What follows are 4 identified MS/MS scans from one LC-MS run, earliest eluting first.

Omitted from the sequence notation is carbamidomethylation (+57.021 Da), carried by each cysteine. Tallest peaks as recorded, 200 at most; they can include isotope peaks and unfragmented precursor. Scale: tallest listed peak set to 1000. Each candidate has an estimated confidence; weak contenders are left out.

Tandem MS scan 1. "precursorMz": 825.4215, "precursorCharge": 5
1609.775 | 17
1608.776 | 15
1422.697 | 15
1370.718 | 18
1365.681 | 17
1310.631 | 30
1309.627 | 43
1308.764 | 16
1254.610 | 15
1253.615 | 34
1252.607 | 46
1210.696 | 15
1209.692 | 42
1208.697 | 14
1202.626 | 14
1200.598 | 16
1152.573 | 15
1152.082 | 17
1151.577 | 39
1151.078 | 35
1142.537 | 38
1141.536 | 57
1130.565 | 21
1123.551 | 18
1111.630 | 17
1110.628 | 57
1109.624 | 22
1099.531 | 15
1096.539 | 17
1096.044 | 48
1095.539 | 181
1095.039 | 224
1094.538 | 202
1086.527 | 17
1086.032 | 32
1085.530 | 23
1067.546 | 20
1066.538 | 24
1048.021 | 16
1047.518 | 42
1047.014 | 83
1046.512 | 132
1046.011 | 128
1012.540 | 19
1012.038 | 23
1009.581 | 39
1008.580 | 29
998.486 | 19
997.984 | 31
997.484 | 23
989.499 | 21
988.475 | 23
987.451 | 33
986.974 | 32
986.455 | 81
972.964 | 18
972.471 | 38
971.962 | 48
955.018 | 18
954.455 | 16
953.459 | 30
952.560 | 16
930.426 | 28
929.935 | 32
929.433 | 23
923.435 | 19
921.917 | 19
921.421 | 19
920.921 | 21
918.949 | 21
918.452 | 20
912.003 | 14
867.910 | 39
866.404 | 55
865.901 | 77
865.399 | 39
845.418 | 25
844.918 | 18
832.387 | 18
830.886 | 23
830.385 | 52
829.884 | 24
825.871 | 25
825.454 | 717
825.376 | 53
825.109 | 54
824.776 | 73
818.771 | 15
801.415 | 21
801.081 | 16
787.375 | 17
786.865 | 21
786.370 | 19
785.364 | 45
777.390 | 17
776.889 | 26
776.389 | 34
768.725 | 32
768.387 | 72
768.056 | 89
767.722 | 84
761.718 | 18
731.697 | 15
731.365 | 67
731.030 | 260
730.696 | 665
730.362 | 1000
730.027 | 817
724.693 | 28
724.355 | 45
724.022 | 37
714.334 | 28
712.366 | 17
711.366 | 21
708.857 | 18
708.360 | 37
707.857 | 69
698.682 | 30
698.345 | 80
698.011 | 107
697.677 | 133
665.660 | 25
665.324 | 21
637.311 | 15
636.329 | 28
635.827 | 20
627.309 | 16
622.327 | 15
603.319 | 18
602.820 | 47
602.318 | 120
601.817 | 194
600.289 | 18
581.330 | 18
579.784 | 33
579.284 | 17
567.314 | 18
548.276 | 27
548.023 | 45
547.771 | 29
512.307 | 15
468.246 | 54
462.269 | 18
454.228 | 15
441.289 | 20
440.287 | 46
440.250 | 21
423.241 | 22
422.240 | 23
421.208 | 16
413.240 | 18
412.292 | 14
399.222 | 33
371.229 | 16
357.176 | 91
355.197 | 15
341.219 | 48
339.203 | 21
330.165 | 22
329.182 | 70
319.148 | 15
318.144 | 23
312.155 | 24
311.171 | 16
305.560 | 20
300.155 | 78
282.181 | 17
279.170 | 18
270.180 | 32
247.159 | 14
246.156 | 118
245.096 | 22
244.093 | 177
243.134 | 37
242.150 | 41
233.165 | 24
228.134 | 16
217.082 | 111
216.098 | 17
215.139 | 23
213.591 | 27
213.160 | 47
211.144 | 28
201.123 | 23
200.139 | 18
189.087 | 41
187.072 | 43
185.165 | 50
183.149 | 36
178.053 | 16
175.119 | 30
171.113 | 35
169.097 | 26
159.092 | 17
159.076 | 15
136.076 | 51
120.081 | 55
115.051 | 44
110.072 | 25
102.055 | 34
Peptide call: GGEIPLGSTEEAPALGELVLPPGTFHHPDGRPYTGPVEAR selected as M+2
ID confidence: 90%
PTMs: none | Monoisotopic mass: 4120.0654 Da
Fragment ions:
| m/z | ion |
|---|---|
| 175.12 | y1 |
| 246.16 | y2 |
| 989.50 | y9 |
| 1202.63 | y11 |
| 601.82 | y11^2+ |
| 707.86 | y13^2+ |
| 776.39 | y14^2+ |
| 844.92 | y15^2+ |
| 918.45 | y16^2+ |
| 997.48 | y18^2+ |
| 665.32 | y18^3+ |
| 1046.01 | y19^2+ |
| 697.68 | y19^3+ |
| 1094.54 | y20^2+ |
| 730.03 | y20^3+ |
| 1151.08 | y21^2+ |
| 767.72 | y21^3+ |
| 115.05 | b2 |
| 244.09 | b3 |
| 357.18 | b4 |
| 454.23 | b5 |
| 567.31 | b6 |
| 711.37 | b8 |
| 1141.54 | b12 |
| 1309.63 | b14 |
| 1608.78 | b17 |
| 988.48 | y18-H2O^2+ |
| 1085.53 | y20-H2O^2+ |
| 216.10 | a3 |
| 329.18 | a4 |
| 159.08 | GT internal |
| 169.10 | AP internal |
| 171.11 | LG internal |
| 183.15 | IP-CO internal |
| 185.17 | LV-CO internal |
| 187.07 | GE internal |
| 189.09 | ST internal |
| 211.14 | IP internal |
| 213.16 | LV internal |
| 215.14 | EI-CO internal |
| 242.15 | ALG internal |
| 243.13 | EI internal |
| 282.18 | PAL internal |
| 300.16 | GEI internal |
| 339.20 | PALG internal |
| 355.20 | PLGS internal |
| 399.22 | GELV internal |
| 413.24 | LGEL internal |
| 468.25 | PALGE internal |
| 581.33 | PALGEL internal |
| 637.31 | PPGTFH internal |
| 102.06 | Imm-E |
| 110.07 | Imm-H |
| 120.08 | Imm-F |
| 136.08 | Imm-Y |
| 245.10 | b3 isotope |
| 247.16 | y2 isotope |
| 602.32 | y11^2+ isotope |
| 602.82 | y11^2+ 2nd isotope |
| 603.32 | y11^2+ 3rd isotope |
| 665.66 | y18^3+ isotope |
| 698.01 | y19^3+ isotope |
| 698.35 | y19^3+ 2nd isotope |
| 698.68 | y19^3+ 3rd isotope |
| 708.36 | y13^2+ isotope |
| 708.86 | y13^2+ 2nd isotope |
| 712.37 | b8 isotope |
| 730.36 | y20^3+ isotope |
| 730.70 | y20^3+ 2nd isotope |
| 731.03 | y20^3+ 3rd isotope |
| 768.06 | y21^3+ isotope |
| 768.39 | y21^3+ 2nd isotope |
| 768.73 | y21^3+ 3rd isotope |
| 776.89 | y14^2+ isotope |
| 777.39 | y14^2+ 2nd isotope |
| 845.42 | y15^2+ isotope |
| 918.95 | y16^2+ isotope |
| 997.98 | y18^2+ isotope |
| 998.49 | y18^2+ 2nd isotope |
| 1046.51 | y19^2+ isotope |
| 1047.01 | y19^2+ 2nd isotope |
| 1047.52 | y19^2+ 3rd isotope |
| 1086.03 | y20-H2O^2+ isotope |
| 1086.53 | y20-H2O^2+ 2nd isotope |
| 1095.04 | y20^2+ isotope |
| 1095.54 | y20^2+ 2nd isotope |
| 1096.04 | y20^2+ 3rd isotope |
| 1142.54 | b12 isotope |
| 1151.58 | y21^2+ isotope |
| 1152.08 | y21^2+ 2nd isotope |
| 1310.63 | b14 isotope |
| 1609.78 | b17 isotope |

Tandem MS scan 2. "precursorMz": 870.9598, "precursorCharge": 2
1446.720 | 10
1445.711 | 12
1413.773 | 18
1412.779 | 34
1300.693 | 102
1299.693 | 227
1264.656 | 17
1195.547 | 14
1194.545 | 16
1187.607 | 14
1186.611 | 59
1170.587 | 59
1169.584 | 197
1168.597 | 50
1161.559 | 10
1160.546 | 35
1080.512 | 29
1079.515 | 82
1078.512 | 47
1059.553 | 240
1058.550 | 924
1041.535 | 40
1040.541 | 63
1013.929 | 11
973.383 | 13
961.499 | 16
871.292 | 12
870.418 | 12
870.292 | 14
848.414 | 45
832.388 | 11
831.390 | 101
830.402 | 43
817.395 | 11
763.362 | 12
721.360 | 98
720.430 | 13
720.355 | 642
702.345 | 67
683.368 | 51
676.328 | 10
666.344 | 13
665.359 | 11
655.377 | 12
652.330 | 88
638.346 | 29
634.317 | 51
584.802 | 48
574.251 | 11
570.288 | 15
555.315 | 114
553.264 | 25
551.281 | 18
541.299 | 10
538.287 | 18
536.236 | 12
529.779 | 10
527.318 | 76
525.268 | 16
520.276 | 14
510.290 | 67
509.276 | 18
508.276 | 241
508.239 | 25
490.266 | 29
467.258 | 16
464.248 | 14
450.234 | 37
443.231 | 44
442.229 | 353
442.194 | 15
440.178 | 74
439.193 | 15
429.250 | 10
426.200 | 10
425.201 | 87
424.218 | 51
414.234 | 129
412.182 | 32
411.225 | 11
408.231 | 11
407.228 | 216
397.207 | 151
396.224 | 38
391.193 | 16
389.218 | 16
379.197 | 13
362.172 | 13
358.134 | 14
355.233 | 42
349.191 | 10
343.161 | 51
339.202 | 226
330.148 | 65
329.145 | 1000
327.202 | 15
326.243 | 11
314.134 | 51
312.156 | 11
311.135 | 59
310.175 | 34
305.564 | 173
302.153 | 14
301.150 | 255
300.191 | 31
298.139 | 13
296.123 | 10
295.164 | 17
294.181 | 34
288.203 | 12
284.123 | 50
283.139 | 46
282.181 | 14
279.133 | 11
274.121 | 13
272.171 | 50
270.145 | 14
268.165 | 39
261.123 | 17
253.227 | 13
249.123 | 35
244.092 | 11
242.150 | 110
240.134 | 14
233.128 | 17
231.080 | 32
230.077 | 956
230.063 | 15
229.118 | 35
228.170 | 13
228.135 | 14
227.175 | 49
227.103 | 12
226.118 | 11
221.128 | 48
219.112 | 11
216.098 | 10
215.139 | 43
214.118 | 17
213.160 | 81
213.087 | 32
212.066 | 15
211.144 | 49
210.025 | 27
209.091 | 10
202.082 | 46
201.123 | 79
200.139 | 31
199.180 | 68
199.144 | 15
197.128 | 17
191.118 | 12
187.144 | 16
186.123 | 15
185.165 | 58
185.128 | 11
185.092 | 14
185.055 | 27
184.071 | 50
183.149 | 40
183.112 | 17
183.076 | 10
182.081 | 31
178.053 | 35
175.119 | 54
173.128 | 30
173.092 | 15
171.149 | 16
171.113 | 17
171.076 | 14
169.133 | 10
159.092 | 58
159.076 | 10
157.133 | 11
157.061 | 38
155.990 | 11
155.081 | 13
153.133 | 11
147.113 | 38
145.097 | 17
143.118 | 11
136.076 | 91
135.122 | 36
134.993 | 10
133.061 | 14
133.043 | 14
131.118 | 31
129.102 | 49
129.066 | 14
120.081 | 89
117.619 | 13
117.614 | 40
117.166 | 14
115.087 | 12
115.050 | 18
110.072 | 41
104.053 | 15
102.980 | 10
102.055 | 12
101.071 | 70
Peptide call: NN(deam)VILQPLQPDTPYK
ID confidence: 85%
Not ruled out: N(deam)NVILQPLQPDTPYK (prob. 10%)
PTMs: deamidation on N2 | Monoisotopic mass: 1739.9094 Da
Fragment ions, taking the likeliest candidate:
| m/z | ion |
|---|---|
| 147.11 | y1 |
| 310.18 | y2 |
| 407.23 | y3 |
| 508.28 | y4 |
| 720.36 | y6 |
| 848.41 | y7 |
| 961.50 | y8 |
| 1058.55 | y9 |
| 529.78 | y9^2+ |
| 1186.61 | y10 |
| 1299.69 | y11 |
| 1412.78 | y12 |
| 230.08 | b2 |
| 329.15 | b3 |
| 442.23 | b4 |
| 555.32 | b5 |
| 683.37 | b6 |
| 129.10 | y1-H2O |
| 389.22 | y3-H2O |
| 490.27 | y4-H2O |
| 702.35 | y6-H2O |
| 830.40 | y7-H2O |
| 831.39 | y7-NH3 |
| 1040.54 | y9-H2O |
| 1168.60 | y10-H2O |
| 1169.58 | y10-NH3 |
| 584.80 | y10-H2O^2+ |
| 212.07 | b2-H2O |
| 311.14 | b3-H2O |
| 424.22 | b4-H2O |
| 425.20 | b4-NH3 |
| 538.29 | b5-NH3 |
| 665.36 | b6-H2O |
| 666.34 | b6-NH3 |
| 202.08 | a2 |
| 301.15 | a3 |
| 414.23 | a4 |
| 527.32 | a5 |
| 655.38 | a6 |
| 183.15 | PL-CO internal |
| 185.09 | PD-CO internal |
| 185.17 | VI-CO internal |
| 199.18 | IL-CO internal |
| 211.14 | PL internal |
| 213.09 | PD internal |
| 213.16 | VI internal |
| 226.12 | QP internal |
| 227.18 | IL internal |
| 233.13 | PY-CO internal |
| 242.15 | LQ internal |
| 261.12 | PY internal |
| 296.12 | PDT-H2O internal |
| 314.13 | PDT internal |
| 326.24 | VIL internal |
| 339.20 | LQP internal |
| 355.23 | ILQ internal |
| 362.17 | TPY internal |
| 442.19 | QPDT internal |
| 467.26 | QPLQ internal |
| 551.28 | PLQPD internal |
| 574.25 | PDTPY internal |
| 652.33 | PLQPDT internal |
| 101.07 | Imm-Q |
| 136.08 | Imm-Y |
| 231.08 | b2 isotope |
| 302.15 | a3 isotope |
| 330.15 | b3 isotope |
| 408.23 | y3 isotope |
| 443.23 | b4 isotope |
| 509.28 | y4 isotope |
| 721.36 | y6 isotope |
| 832.39 | y7-NH3 isotope |
| 1059.55 | y9 isotope |
| 1170.59 | y10-NH3 isotope |
| 1187.61 | y10 isotope |
| 1300.69 | y11 isotope |
| 1413.77 | y12 isotope |

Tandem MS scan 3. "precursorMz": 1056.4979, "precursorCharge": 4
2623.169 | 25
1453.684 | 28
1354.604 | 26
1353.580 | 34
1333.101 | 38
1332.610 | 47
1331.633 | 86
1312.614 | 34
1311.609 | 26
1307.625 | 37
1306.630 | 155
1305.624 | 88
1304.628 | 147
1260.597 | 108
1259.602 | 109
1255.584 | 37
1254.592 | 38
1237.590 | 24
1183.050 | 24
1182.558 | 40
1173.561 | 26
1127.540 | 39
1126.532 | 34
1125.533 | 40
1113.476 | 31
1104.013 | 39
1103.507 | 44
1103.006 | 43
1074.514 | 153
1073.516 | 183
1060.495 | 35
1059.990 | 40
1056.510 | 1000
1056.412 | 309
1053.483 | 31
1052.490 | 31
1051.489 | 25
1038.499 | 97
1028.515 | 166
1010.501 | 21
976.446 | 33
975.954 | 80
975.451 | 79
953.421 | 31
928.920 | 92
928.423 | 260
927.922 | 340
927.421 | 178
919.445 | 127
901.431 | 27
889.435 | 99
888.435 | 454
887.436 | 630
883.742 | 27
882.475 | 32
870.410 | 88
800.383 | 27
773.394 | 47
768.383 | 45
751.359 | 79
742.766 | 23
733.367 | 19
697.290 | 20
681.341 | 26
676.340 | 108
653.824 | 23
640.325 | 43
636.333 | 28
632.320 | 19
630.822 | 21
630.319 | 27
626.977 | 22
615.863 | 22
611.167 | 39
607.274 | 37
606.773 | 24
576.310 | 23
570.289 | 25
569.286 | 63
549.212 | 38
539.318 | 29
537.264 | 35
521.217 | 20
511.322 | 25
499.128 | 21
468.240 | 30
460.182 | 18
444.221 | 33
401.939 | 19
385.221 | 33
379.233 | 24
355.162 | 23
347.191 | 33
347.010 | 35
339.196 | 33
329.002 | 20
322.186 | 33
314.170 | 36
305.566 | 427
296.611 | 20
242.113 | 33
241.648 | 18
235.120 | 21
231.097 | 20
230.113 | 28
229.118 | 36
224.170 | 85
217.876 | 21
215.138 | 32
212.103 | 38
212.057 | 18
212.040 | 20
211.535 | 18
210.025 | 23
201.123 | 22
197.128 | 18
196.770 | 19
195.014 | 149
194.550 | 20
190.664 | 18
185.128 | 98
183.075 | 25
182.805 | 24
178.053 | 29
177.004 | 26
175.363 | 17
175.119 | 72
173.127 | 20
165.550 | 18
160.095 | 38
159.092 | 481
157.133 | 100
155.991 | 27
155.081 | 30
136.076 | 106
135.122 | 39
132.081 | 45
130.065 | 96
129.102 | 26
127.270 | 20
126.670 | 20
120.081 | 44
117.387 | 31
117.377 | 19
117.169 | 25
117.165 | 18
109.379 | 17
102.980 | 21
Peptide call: VEADKYEYDVVPFHEGAPASWTGDLLAWWPNPQEFR selected as M+3
ID confidence: 90%
PTMs: none | Monoisotopic mass: 4218.9752 Da
Fragment ions:
| m/z | ion |
|---|---|
| 175.12 | y1 |
| 322.19 | y2 |
| 676.34 | y5 |
| 887.44 | y7 |
| 444.22 | y7^2+ |
| 1073.52 | y8 |
| 537.26 | y8^2+ |
| 1259.60 | y9 |
| 229.12 | b2 |
| 1113.48 | b9 |
| 606.77 | b10^2+ |
| 1311.61 | b11 |
| 975.45 | b17^2+ |
| 1103.01 | b20^2+ |
| 1332.61 | b24^2+ |
| 870.41 | y7-NH3 |
| 1312.61 | y10-H2O |
| 1127.54 | y19-NH3^2+ |
| 201.12 | a2 |
| 1051.49 | precursor-NH3^4+ |
| 314.17 | DVV internal |
| 355.16 | PQE internal |
| 460.18 | WTGD internal |
| 120.08 | Imm-F |
| 136.08 | Imm-Y |
| 159.09 | Imm-W |
| 160.10 | Imm-W isotope |
| 607.27 | b10^2+ isotope |
| 888.44 | y7 isotope |
| 889.44 | y7 2nd isotope |
| 975.95 | b17^2+ isotope |
| 1074.51 | y8 isotope |
| 1103.51 | b20^2+ isotope |
| 1104.01 | b20^2+ 2nd isotope |
| 1260.60 | y9 isotope |
| 1333.10 | b24^2+ isotope |

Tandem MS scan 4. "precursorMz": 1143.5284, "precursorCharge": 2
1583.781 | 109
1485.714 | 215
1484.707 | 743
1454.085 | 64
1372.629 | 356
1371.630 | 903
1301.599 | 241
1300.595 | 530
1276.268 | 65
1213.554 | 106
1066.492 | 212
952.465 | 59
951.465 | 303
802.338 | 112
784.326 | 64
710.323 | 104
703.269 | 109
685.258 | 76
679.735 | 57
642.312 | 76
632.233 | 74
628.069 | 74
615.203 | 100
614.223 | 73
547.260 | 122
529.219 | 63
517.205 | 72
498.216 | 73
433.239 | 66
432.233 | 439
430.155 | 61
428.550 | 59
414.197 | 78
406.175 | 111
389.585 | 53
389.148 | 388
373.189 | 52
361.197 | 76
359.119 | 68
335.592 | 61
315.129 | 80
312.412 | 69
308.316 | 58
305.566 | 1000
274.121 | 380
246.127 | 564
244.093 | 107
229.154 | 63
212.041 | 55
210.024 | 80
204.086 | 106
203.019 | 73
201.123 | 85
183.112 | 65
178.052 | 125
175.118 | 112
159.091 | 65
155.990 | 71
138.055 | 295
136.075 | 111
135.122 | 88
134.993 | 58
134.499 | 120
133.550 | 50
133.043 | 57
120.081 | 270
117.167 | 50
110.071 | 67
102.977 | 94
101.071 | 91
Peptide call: CLDQDAVIASFDQLYDAWR
ID confidence: 99%
PTMs: only the fixed ones | Monoisotopic mass: 2285.0423 Da
Fragment ions:
| m/z | ion |
|---|---|
| 175.12 | y1 |
| 361.20 | y2 |
| 432.23 | y3 |
| 547.26 | y4 |
| 710.32 | y5 |
| 951.47 | y7 |
| 1066.49 | y8 |
| 1213.55 | y9 |
| 1300.60 | y10 |
| 1371.63 | y11 |
| 1484.71 | y12 |
| 1583.78 | y13 |
| 274.12 | b2 |
| 389.15 | b3 |
| 517.21 | b4 |
| 632.23 | b5 |
| 703.27 | b6 |
| 802.34 | b7 |
| 614.22 | b5-H2O |
| 615.20 | b5-NH3 |
| 685.26 | b6-H2O |
| 784.33 | b7-H2O |
| 133.04 | a1 |
| 246.13 | a2 |
| 244.09 | DQ internal |
| 315.13 | QDA internal |
| 359.12 | DQD internal |
| 414.20 | QDAV internal |
| 430.16 | DQDA internal |
| 101.07 | Imm-Q |
| 120.08 | Imm-F |
| 136.08 | Imm-Y |
| 159.09 | Imm-W |
| 433.24 | y3 isotope |
| 952.47 | y7 isotope |
| 1301.60 | y10 isotope |
| 1372.63 | y11 isotope |
| 1485.71 | y12 isotope |

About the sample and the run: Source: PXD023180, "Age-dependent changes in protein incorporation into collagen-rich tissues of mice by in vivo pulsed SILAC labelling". Species sampled: Mus musculus. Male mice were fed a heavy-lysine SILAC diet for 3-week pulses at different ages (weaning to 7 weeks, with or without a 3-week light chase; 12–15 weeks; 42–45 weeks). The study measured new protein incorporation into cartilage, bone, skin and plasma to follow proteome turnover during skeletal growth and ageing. Experimental condition: treatment: pulsed SILAC heavy lysine diet. Peptides were generated by digestion with trypsin. Fragmentation: HCD.